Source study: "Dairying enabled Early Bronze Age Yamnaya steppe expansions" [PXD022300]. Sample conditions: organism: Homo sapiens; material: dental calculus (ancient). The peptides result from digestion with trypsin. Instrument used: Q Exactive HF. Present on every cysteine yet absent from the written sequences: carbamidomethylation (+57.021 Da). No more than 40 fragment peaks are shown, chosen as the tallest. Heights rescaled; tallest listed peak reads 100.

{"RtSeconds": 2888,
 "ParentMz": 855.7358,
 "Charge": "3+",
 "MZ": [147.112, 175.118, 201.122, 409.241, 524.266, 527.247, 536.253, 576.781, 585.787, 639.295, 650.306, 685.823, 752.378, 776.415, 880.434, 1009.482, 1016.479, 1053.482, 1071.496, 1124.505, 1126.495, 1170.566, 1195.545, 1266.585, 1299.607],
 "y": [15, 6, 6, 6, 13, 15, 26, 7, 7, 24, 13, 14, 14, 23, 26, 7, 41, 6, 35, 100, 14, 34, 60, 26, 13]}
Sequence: GM(ox)WGPRPTATVEAAN(deam)EQLDN(deam)YVK (0.95)
PTMs: oxidation on M2, deamidation on N15 and deamidation on N20 | Intensity explained: 85% | Observed mass: 2564.186 Da | Residues the ladder does not order: G1-T10, Y21-V22
Explained peaks: y1 (147.11) | internal TV (201.12) | y3 (409.24) | y4 (524.27) | b10-H2O++ (527.25) | b10++ (536.25) | b11-H2O++ (576.78) | b11++ (585.79) | y5 (639.30) | b12++ (650.31) | b13++ (685.82) | y6 (752.38) | y7 (880.43) | y8 (1009.48) | b10-H2O (1053.48) | b10 (1071.50) | y9 (1124.51) | b11 (1170.57) | y10 (1195.55) | y11 (1266.59) | b12 (1299.61)